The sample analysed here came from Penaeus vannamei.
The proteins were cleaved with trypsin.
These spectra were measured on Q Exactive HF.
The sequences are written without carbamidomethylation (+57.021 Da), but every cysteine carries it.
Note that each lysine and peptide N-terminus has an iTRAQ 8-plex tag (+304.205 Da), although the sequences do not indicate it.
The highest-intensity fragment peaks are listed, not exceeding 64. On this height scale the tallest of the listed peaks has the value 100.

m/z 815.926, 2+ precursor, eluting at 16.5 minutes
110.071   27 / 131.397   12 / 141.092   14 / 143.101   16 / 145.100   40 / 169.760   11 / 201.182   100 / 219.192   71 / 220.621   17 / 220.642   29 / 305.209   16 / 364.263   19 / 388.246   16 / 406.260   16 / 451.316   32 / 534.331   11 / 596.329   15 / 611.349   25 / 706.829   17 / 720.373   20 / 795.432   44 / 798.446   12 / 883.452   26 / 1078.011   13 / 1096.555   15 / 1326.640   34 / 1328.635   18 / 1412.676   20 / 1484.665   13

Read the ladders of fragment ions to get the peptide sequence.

Precursor record: m/z 815.926 | charge 2+ | neutral mass 1629.837 Da.

Starting from water plus a proton (19.018), the y series reads from the C-terminus:
y1 451.316: +432.298 = K(+304.21)
y2 611.349: +160.033 = C(+57.02)
y? 1096.555: +485.206 = a gap, not read here
From the last y ion to the whole peptide (MH+): 534.29 = a gap consistent with E + T, after taking off the terminal +304.21

b series, N-terminal residue first, counted from a proton (1.007):
b1 406.260: +405.253 = T with the terminal +304.21
b? 720.373: +314.113 = a gap, not read here
b? 883.452: +163.079 = Y
Interval from the last b ion to the full peptide (MH+ less H2O): 729.38 = a gap, not read here

Across the two ladders, b 406.260 to the complement of y 1096.555: 129.04 = E
Across the two ladders, b 720.373 to the complement of y 1096.555: 185.08 = a gap consistent with A + N, or G + Q
Across the two ladders, b 883.452 to the complement of y 611.349: 137.05 = H

These singly charged ions give only part of the sequence: TE{185.08}YHCK.

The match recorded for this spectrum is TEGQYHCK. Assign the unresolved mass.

Gap 185.08 -> GQ (185.080)
Calculated mass 1629.839 Da; observed 1629.837 Da.

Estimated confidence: very strong, 99%
Interpreted peaks:
  451.316 y1
  611.349 y2
  1096.555 y6
  406.260 b1
  720.373 b4
  883.452 b5
  110.071 imm H